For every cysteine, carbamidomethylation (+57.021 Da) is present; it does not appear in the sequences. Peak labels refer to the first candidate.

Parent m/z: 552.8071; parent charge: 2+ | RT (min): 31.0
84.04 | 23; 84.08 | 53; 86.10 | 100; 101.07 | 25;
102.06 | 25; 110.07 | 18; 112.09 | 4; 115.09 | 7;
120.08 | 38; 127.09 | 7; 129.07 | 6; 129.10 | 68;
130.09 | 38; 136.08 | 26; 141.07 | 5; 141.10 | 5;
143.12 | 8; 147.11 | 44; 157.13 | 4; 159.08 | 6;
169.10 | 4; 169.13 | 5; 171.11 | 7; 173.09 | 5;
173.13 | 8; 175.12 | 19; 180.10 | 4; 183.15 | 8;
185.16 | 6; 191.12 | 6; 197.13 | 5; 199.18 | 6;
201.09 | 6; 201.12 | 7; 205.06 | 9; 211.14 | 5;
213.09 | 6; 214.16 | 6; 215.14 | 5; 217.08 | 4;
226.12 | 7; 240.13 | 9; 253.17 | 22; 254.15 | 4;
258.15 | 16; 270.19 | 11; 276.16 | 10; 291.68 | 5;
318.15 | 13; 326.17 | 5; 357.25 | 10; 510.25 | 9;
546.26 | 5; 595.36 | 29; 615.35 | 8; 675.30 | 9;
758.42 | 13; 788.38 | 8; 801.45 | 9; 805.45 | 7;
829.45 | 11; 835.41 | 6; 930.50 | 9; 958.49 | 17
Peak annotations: 84.04 = Imm-E-H2O | 84.08 = Imm-K-NH3 | 86.10 = Imm-L/I | 102.06 = Imm-E | 112.09 = Imm-R-NH3 | 129.10 = y1-H2O | 130.09 = y1-NH3 | 136.08 = Imm-Y | 147.11 = y1 | 253.17 = b2-NH3 | 258.15 = y2-H2O | 270.19 = b2 | 276.16 = y2 | 326.17 = internal-PID | 510.25 = y4 | 595.36 = b5 | 758.42 = b6 | 829.45 = b7 | 835.41 = y7 | 930.50 = a8 | 958.49 = b8
Match: LRPIDYAEK
Match confidence: near certain, 99%
Molecular formula: C50H81N13O15 | Theoretical neutral mass: 1103.5975 Da | Intensity explained: 60% | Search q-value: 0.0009 | From protein: Ribosomal protein L2 C-terminal domain-containing protein (PANT1444_LOCUS7450, A0A7S0EFU0) | Taxon: Phaeocystis antarctica | Order not fixed by the main ion series: L1-R2, P3-D5

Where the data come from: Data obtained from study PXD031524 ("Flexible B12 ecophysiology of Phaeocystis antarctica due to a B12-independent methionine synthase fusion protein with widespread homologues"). The material is from Phaeocystis antarctica. The proteins were cleaved with trypsin. The experiment used Q Exactive as its mass spectrometer.